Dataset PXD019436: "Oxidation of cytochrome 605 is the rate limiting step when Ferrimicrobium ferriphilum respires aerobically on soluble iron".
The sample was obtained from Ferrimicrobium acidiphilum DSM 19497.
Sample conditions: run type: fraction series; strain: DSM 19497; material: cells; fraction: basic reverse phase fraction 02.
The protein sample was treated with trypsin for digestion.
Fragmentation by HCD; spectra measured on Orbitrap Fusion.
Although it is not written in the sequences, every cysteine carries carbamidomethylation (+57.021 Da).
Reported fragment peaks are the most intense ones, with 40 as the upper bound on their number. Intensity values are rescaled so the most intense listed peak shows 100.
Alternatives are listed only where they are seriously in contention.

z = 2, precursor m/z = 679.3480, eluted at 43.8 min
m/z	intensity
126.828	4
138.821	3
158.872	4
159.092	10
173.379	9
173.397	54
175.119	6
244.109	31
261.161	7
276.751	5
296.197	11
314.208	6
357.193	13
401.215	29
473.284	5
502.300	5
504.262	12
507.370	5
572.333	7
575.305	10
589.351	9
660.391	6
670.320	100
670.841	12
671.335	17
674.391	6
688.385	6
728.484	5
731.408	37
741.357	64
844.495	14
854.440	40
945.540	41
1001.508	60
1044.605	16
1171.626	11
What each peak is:
175.119,y1
401.215,y3
670.320,y6
741.357,y7
854.440,y8
1001.508,y9
244.109,b2
357.193,b3
504.262,b4
688.385,b6
660.391,a6
670.841,precursor-NH3(2+)
261.161,int. IF
159.092,immonium W
Ranking: {"WGIFLAPGDPER": "99%"}
Mass error: -0.9 ppm | Bond coverage: 7 of 11 | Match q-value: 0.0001 | Taxon: Ferrimicrobium acidiphilum | Residues the ladder does not order: W1-G2, P7-D9, P10-E11
Likely co-fragmented peptide: ISLVTLGVTDLAR, charge 2, m/z 679.41; its peaks: b3 314.208, y7 731.408, y8 844.495, y9 945.540, y10 1044.605